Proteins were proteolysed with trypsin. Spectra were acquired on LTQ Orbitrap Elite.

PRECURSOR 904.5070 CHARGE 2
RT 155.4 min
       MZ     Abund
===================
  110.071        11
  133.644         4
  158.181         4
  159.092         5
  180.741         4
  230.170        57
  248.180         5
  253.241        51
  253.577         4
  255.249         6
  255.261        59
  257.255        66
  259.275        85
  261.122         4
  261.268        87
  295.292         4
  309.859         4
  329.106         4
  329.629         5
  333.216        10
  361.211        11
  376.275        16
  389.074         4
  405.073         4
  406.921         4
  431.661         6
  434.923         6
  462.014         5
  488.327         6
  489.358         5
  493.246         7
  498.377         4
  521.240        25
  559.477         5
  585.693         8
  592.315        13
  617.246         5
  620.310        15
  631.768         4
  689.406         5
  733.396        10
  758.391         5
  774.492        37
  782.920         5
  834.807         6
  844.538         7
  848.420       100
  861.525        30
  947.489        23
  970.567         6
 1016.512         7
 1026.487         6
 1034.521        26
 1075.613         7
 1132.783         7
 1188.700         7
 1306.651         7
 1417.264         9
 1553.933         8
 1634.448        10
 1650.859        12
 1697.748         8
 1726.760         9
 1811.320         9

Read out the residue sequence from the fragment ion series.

Precursor at m/z 904.5070 and 2+, hence neutral mass 1806.999 Da.

Stepping through the y ions from the C-terminus, beginning from water plus a proton (19.018):
y1 376.275: +357.257 = K(+229.16)
y2 489.358: +113.083 = L/I
y(n) 774.492: +285.134 = a gap that fits E + R, or V + W (order open)
y(n) 861.525: +87.033 = S
y(n) 1075.613: +214.088 = a gap that fits D + V (order open)
y(n) 1188.700: +113.087 = L/I
From the end of the y ladder to the whole peptide (MH+): 619.31 = an open gap

Start at 1.007 (a proton) and follow the b series from the N-terminus:
b1 361.211: +360.204 = M with the terminal +229.16
b2 521.240: +160.029 = C(+57.02)
b3 620.310: +99.070 = V
b4 733.396: +113.086 = L/I
b5 848.420: +115.024 = D
b6 947.489: +99.069 = V
b7 1034.521: +87.032 = S

That gives [TMT6plex]-MC[Carbamidomethyl]VLDVS[285.134 Da]LK[TMT6plex]; these steps do not settle the rest. L = Leu or Ile.

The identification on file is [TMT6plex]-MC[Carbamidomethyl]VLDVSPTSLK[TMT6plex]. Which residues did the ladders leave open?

285.134: PTS, 285.132 by calculation
The peptide's calculated mass is 1806.999 Da.

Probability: 99%
Labelled peaks:
| m/z | ion |
|---|---|
| 376.275 | y1 |
| 489.358 | y2 |
| 774.492 | y5 |
| 861.525 | y6 |
| 1075.613 | y8 |
| 1188.700 | y9 |
| 361.211 | b1 |
| 521.240 | b2 |
| 620.310 | b3 |
| 733.396 | b4 |
| 848.420 | b5 |
| 947.489 | b6 |
| 1034.521 | b7 |
| 1016.512 | b7-H2O |
| 333.216 | a1 |
| 493.246 | a2 |
| 592.315 | a3 |
| 230.170 | cleaved tag |